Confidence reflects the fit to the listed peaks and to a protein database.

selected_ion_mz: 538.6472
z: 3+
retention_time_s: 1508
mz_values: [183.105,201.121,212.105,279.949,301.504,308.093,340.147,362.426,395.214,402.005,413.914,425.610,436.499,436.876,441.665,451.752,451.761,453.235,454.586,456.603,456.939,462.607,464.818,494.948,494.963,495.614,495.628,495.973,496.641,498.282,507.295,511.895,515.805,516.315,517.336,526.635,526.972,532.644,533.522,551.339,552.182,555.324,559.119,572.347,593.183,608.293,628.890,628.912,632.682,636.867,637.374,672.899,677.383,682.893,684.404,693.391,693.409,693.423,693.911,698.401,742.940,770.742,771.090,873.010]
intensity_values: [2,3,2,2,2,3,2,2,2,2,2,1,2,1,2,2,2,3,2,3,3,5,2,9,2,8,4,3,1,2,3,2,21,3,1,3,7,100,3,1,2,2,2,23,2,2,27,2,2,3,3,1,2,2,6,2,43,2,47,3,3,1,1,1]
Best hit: EVELLKIERRSEL (confident, 99%)
Theoretical neutral mass: 1612.9148 Da; Intensity explained: 72%; Backbone bonds with an ion: 7 of 12; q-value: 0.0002; Measured neutral mass: 1612.920 Da; Order not fixed by the main ion series: E8-L13
Annotation: 395.21 (y6++) | 451.76 (y7++) | 515.81 (y8++) | 572.35 (y9++) | 628.89 (y10++) | 693.41 (y11++) | 462.61 (y11+++) | 742.94 (y12++) | 495.63 (y12+++) | 507.30 (y8-NH3++) | 684.40 (y11-H2O++) | 340.15 (b3-H2O) | 453.24 (b4-H2O) | 201.12 (a2) | 532.64 (parent-H2O+++) | 693.91 (y11++ M+1)

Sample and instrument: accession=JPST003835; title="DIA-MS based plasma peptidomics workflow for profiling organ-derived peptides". The biological material was derived from Mus musculus. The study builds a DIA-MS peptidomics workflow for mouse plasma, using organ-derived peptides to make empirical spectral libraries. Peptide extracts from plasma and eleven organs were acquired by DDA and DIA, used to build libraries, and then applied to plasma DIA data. Experimental condition: material: cerebellum; extract: endogenous peptide extract. No protease was added before measurement. Acquired on timsTOF HT.